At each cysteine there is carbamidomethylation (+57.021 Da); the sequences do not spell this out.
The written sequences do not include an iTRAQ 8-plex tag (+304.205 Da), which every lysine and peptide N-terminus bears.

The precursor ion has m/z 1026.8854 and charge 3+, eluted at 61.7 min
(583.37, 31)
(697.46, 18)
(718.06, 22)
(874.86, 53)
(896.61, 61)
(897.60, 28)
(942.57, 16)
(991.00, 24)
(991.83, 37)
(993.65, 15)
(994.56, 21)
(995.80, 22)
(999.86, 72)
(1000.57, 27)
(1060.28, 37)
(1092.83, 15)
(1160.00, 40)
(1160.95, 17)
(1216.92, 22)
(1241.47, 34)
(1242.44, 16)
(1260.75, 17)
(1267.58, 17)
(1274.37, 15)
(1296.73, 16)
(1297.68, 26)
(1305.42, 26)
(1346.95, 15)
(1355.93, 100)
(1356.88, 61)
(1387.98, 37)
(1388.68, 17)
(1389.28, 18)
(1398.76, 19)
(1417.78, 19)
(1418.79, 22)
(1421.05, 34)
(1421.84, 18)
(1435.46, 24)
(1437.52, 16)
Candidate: TQYSSAM(ox)LESLLPGIRDLSLPPVDR, good
Chemical formula: C128[13C]7H224N35[15N]O43S
Theoretical neutral mass: 3077.6374 Da
From protein: Aminopeptidase (Npepps, F1M9V7)
Residues: 592-616
Precursor neutral mass: 3077.634 Da
Order not fixed by the main ion series: T1-Y3, S4-A6, L8-E9, P13-D17, L18-L20, P22-R25
Assignments: y5 at 583.37, b3 at 697.46, y13^2 at 718.06, y16^2 at 874.86, y8 at 896.61, y8 M+1 at 897.60, b6 at 942.57, y9-H2O at 993.65, y9-NH3 at 994.56, y18^2 at 995.80, b21^2 at 1297.68, b10 at 1418.79

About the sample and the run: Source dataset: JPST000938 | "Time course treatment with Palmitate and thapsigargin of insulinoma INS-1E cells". The sample was taken from Rattus rattus. The sample: material: INS-1E insulinoma cells; strain: INS-1E. Enzymatic digestion was performed using trypsin. Instrument: LTQ Orbitrap Velos; fragmentation: CID. Fragment masses are of low resolution, good to about 0.5 m/z.